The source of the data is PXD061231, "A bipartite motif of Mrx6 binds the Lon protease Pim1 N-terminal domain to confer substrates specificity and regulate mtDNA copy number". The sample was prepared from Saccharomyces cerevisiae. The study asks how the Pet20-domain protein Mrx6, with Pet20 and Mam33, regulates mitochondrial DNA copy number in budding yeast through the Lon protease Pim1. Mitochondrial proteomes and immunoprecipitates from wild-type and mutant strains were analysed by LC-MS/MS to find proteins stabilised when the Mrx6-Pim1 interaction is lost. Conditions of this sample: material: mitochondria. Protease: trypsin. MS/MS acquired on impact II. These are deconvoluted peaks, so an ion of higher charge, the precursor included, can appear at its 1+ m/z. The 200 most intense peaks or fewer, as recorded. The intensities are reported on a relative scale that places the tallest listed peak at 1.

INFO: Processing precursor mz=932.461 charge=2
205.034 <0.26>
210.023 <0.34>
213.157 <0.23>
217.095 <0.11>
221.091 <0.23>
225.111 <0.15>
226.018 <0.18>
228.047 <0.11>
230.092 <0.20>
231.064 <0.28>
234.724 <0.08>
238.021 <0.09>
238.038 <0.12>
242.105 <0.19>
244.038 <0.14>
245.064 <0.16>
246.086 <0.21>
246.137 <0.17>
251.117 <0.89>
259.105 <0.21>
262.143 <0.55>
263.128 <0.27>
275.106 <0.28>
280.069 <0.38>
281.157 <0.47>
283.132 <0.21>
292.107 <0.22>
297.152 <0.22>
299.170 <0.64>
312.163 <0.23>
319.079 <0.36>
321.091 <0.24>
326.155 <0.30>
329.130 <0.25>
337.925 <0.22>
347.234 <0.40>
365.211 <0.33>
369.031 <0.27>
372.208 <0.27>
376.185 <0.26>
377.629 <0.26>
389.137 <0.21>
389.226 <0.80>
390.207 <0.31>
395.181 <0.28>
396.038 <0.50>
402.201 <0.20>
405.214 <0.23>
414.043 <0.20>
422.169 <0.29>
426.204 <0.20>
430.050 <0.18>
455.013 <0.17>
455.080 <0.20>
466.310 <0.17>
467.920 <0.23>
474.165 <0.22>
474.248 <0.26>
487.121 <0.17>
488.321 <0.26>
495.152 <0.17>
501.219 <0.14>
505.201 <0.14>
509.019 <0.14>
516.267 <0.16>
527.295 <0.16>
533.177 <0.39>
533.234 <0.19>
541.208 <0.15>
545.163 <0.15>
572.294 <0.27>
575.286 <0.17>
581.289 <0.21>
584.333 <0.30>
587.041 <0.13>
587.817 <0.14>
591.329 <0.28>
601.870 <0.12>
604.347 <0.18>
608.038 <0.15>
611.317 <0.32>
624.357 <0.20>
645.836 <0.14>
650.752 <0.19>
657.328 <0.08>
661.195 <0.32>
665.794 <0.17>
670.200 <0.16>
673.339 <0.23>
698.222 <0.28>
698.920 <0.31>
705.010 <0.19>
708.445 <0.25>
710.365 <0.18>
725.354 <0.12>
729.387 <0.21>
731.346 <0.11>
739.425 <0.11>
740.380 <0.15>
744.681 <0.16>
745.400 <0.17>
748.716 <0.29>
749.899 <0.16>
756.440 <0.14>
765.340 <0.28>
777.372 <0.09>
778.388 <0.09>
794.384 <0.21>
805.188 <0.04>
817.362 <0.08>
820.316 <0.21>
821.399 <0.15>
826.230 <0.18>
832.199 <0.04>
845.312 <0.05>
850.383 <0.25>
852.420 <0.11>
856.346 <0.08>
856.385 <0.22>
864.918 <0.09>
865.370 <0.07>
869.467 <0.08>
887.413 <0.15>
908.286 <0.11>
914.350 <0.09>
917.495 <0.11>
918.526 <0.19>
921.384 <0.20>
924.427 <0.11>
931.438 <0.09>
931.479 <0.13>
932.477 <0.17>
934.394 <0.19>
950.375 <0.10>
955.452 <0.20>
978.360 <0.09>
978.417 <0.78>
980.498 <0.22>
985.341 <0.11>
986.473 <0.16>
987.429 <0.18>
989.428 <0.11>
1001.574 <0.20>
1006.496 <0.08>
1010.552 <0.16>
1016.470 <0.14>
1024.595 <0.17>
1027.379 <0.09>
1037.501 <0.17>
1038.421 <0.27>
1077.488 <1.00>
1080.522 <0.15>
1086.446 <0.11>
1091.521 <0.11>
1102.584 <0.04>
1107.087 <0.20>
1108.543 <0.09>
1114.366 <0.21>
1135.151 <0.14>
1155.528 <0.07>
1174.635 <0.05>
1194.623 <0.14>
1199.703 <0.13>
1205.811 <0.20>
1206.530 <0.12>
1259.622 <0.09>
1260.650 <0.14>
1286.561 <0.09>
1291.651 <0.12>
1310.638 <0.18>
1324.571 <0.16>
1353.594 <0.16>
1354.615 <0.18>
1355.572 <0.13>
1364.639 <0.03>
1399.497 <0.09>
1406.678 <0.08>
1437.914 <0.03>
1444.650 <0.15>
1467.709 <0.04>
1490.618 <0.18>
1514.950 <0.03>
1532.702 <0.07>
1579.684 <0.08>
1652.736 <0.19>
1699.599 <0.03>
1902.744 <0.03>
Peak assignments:
m/z 921.384: y8
m/z 978.417: y9 +G
m/z 1077.488: y10 +V
m/z 1206.530: y11 +E
m/z 1353.594: y12 +F
m/z 213.157: b2 +VI
m/z 869.467: b8-NH3
Ranking:
* VIGQLFEVGGGWC(cam)GQTR, 0.90
PTMs: carbamidomethylation on C13 | Matched intensity: 7% | From protein: Peroxisomal hydratase-dehydrogenase-epimerase (FOX2, Q02207) | Precursor neutral mass: 1862.907 Da